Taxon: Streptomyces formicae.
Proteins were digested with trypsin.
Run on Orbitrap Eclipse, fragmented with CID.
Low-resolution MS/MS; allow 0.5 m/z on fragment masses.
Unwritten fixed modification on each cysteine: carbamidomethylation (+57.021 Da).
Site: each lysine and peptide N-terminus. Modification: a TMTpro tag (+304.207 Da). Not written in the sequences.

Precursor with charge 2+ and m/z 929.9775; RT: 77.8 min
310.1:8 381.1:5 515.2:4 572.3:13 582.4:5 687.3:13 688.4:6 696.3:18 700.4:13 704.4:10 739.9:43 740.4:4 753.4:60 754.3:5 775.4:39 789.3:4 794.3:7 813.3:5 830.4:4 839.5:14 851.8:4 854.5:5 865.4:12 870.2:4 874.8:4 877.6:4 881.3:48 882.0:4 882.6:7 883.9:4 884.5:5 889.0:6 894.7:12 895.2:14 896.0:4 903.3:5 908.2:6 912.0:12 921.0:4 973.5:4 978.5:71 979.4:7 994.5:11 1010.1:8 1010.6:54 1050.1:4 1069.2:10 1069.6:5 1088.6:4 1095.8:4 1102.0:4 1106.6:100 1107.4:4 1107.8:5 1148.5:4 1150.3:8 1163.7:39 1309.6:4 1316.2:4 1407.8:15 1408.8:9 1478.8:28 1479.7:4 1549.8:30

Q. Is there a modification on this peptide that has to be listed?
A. No reportable modification.

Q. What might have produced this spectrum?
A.
- TATTDAIQGPFAAQY (99%)

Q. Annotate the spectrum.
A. 310.1 [y2]; 381.1 [y3]; 696.3 [y6]; 753.4 [y7]; 754.3 [y7 isotope]; 794.3 [b5]; 865.4 [b6]; 881.3 [y8]; 921.0 [precursor-H2O++]; 978.5 [b7]; 979.4 [b7 isotope]; 994.5 [y9]; 1088.6 [b8-H2O]; 1106.6 [b8]; 1107.4 [b8 isotope]; 1163.7 [b9]; 1407.8 [b11]; 1408.8 [b11 isotope]; 1478.8 [b12]; 1479.7 [b12 isotope]; 1549.8 [b13]

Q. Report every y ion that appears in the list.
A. y2, y3, y6, y7, y8 and y9.

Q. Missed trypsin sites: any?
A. Missed cleavages: none.